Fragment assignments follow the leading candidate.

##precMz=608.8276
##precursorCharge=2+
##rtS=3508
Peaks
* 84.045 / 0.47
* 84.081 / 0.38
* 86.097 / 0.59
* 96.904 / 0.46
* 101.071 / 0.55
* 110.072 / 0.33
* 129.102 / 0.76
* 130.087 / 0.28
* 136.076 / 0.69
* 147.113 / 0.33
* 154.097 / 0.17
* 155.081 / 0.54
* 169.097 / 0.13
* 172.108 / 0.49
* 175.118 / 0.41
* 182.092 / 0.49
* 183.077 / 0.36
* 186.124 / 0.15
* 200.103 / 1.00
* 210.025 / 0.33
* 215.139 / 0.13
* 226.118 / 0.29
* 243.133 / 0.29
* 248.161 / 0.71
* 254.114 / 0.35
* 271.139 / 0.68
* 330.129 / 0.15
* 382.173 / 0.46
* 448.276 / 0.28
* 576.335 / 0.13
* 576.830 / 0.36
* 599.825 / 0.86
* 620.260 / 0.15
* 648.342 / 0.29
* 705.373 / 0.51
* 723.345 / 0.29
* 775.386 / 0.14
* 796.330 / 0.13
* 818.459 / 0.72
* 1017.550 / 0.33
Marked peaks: 147.11 (y1) | 248.16 (y2) | 448.28 (y4) | 576.34 (y5) | 705.37 (y6) | 818.46 (y7) | 1017.55 (y9) | 200.10 (b2) | 271.14 (b3) | 129.10 (y1-H2O) | 130.09 (y1-NH3) | 182.09 (b2-H2O) | 183.08 (b2-NH3) | 254.11 (b3-NH3) | 382.17 (b4-NH3) | 101.07 (a1) | 172.11 (a2) | 599.83 (parent-H2O++) | 215.14 (int. LE-CO) | 243.13 (int. LE) | 84.05 (immonium E-H2O) | 84.08 (immonium K-NH3) | 86.10 (immonium L/I)
Possible sequences:
- QAAQLEQTVTK: confident
Mods: none; Monoisotopic mass: 1215.6459 Da; Mass error: -4.3 ppm; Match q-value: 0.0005

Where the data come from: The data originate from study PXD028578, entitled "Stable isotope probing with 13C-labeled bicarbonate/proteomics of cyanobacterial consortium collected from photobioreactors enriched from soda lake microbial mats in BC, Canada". Recorded for this sample: organism: cyanobacterial consortium (Candidatus Phormidium alkaliphilum with heterotrophic bacteria); material: cell pellet; treatment: 13C-bicarbonate (2% 13C); setting: stirred photobioreactor, 16:8 h light:dark. enzyme=trypsin. The peptide ions were fragmented by HCD; the mass spectrometer was Q Exactive.